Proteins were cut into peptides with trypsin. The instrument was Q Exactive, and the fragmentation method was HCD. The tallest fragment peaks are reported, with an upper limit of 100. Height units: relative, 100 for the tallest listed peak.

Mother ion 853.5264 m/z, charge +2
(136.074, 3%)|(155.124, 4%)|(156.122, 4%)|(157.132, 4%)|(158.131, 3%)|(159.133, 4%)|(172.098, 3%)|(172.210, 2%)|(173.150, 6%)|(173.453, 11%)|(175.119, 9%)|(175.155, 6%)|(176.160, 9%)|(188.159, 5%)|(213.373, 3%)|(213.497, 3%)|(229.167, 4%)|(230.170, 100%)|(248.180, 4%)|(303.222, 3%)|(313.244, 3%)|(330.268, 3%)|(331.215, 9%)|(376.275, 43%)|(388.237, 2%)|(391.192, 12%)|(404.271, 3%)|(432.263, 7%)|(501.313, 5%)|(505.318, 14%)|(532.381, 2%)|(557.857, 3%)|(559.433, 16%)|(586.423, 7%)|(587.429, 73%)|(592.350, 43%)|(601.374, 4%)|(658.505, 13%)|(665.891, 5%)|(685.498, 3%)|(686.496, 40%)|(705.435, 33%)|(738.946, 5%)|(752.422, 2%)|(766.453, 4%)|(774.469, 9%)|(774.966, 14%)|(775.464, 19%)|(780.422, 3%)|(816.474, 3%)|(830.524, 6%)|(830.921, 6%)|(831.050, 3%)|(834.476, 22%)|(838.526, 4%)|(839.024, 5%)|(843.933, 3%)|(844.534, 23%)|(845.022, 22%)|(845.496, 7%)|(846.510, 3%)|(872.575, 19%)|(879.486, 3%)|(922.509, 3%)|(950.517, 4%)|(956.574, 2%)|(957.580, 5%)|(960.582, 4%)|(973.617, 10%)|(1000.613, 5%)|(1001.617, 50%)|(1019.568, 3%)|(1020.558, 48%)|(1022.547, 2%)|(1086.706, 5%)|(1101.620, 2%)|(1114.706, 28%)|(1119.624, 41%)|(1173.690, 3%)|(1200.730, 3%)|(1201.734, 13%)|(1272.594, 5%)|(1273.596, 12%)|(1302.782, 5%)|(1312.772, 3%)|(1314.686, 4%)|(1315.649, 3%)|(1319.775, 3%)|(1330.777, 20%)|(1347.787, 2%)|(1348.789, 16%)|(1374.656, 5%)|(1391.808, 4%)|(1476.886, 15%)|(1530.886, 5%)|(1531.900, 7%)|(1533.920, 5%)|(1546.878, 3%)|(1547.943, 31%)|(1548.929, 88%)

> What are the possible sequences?
(tmt)-K(tmt)VWEISEK(tmt) (99%)

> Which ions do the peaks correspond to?
cleaved tag: 230.170
y1: 376.275
b4 2+: 501.313
y2: 505.318
b5 2+: 557.857
a1: 559.433
b1: 587.429
y3: 592.350
b6 2+: 601.374
a2: 658.505
b7 2+: 665.891
b2: 686.496
y4: 705.435
y5: 834.476
b3: 872.575
a4: 973.617
b4: 1001.617
y6: 1020.558
a5: 1086.706
y7-H2O: 1101.620
b5: 1114.706
y7: 1119.624
b6: 1201.734
a7: 1302.782
b7-H2O: 1312.772
b7: 1330.777

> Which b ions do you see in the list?
b1, b2, b3, b4, b5, b6 and b7.